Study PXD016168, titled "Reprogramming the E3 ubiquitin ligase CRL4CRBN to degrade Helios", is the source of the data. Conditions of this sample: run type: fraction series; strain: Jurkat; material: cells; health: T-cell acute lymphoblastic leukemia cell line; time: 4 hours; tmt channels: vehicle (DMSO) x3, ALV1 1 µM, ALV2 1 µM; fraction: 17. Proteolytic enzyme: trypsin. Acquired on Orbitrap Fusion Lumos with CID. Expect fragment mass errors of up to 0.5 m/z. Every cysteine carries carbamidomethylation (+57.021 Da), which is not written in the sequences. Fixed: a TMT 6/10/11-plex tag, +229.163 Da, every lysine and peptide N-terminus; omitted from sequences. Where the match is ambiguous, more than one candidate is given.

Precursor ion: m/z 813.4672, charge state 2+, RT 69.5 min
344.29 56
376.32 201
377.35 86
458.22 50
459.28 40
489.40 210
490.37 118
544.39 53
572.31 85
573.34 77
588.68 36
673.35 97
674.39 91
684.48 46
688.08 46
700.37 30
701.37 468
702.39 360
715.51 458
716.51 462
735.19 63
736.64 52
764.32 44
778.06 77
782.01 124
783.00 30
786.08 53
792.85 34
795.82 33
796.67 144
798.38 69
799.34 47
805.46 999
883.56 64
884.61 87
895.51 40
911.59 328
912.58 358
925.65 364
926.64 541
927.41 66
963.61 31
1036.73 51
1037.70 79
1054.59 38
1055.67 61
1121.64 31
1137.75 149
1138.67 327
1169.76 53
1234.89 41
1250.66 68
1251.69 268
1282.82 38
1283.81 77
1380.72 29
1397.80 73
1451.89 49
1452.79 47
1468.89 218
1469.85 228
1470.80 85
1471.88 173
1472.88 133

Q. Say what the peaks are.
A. 344.29 is b1 | 376.32 is y1 | 458.22 is b2 | 489.40 is y2 | 544.39 is a3 | 572.31 is b3 | 673.35 is a4 | 684.48 is b4-NH3 | 701.37 is b4 | 715.51 is y4 | 798.38 is b5 | 883.56 is a6 | 911.59 is b6 | 925.65 is y6 | 1036.73 is y7-H2O | 1037.70 is y7-NH3 | 1054.59 is y7 | 1137.75 is b8 | 1250.66 is b9 | 1282.82 is y9

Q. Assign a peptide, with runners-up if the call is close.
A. NNNEPLPEIK
Estimated probability: 99%

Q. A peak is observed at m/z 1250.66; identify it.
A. At m/z 1250.66: b9, corresponding to the first 9 residues (NNNEPLPEI), charge 1+.

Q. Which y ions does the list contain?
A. y1, y2, y4, y6, y7 and y9.

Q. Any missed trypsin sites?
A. Missed cleavages: none.